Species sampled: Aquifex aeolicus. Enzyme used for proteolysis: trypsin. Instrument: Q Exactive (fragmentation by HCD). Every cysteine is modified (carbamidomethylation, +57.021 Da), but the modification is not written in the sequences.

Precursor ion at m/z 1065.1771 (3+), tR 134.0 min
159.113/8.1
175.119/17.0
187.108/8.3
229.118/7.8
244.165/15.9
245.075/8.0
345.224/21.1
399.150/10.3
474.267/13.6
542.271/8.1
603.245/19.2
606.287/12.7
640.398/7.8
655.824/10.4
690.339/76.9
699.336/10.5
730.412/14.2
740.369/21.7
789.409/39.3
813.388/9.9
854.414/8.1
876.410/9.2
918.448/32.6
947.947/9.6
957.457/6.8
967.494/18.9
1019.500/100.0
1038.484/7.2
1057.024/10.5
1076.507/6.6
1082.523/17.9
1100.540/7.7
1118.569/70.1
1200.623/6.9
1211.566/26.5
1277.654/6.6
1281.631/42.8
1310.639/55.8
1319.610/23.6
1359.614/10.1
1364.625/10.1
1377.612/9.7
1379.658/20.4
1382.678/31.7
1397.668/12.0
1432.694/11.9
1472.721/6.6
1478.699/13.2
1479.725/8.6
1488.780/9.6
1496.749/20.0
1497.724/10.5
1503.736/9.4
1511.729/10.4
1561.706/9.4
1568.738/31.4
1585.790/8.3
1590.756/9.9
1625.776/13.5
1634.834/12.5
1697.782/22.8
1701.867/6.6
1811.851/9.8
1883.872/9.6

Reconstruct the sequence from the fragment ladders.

Neutral precursor mass: 3192.509 Da, from m/z 1065.1771 at charge 3+.

y series, C-terminal residue first, counted from water plus a proton (19.018):
y1 175.119: +156.101 = R
y3 345.224: +170.105 = a gap that may be A + V, or G + L/I (this step gives no order)
y4 474.267: +129.043 = E
y6 690.339: +216.072 = a gap that may be D + T, or E + S (this step gives no order)
y7 789.409: +99.070 = V
y8 918.448: +129.039 = E
y9 1019.500: +101.052 = T
y10 1118.569: +99.069 = V
y11 1281.631: +163.062 = Y
y12 1382.678: +101.047 = T
y13 1511.729: +129.051 = E
y14 1568.738: +57.009 = G
y15 1697.782: +129.044 = E
y 1883.872: +186.090 = a gap that may be W, or S + V (this step gives no order)
Subtracting the last y ion from MH+: 1309.64 = a gap, left open

Start at 1.007 (a proton) and follow the b series from the N-terminus:
b 740.369: +739.362 = a gap, left open
b 854.414: +114.045 = possibly N, or G + G
b 967.494: +113.080 = L/I
b 1082.523: +115.029 = D
b 1211.566: +129.043 = E
b 1310.639: +99.073 = V
b 1397.668: +87.029 = S
b 1496.749: +99.081 = V
b 1625.776: +129.027 = E
b 1811.851: +186.075 = a gap that may be W, or A + D, or E + G (this step gives no order)

From these steps alone: (739.362 Da)(114.045 Da)LDEVSVEGETYVTEV(216.072 Da)E(170.105 Da)R. Any L could be I.

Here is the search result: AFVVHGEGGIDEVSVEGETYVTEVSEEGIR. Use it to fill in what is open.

AFVVHGE weighs 739.365, for the gap of 739.362.
GG weighs 114.043, for the gap of 114.045.
SE weighs 216.075, for the gap of 216.072.
GI weighs 170.106, for the gap of 170.105.
Its calculated mass is 3192.510 Da, and the precursor gives 3192.509.

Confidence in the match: 99%
Explained peaks:
m/z 159.113: int(VS-CO)
m/z 175.119: y1
m/z 187.108: int(VS)
m/z 229.118: int(ID)
m/z 245.075: int(DE)
m/z 345.224: y3
m/z 474.267: y4
m/z 606.287: b12^2
m/z 655.824: b13^2
m/z 690.339: y6
m/z 699.336: b14^2
m/z 740.369: b7
m/z 789.409: y7
m/z 813.388: b16^2
m/z 854.414: b9
m/z 918.448: y8
m/z 947.947: b19-H2O^2
m/z 967.494: b10
m/z 1019.500: y9
m/z 1038.484: b20^2
m/z 1082.523: b11
m/z 1118.569: y10
m/z 1211.566: b12
m/z 1281.631: y11
m/z 1310.639: b13
m/z 1379.658: b14-H2O
m/z 1382.678: y12
m/z 1397.668: b14
m/z 1496.749: b15
m/z 1511.729: y13
m/z 1568.738: y14
m/z 1625.776: b16
m/z 1697.782: y15
m/z 1811.851: b18
m/z 1883.872: y17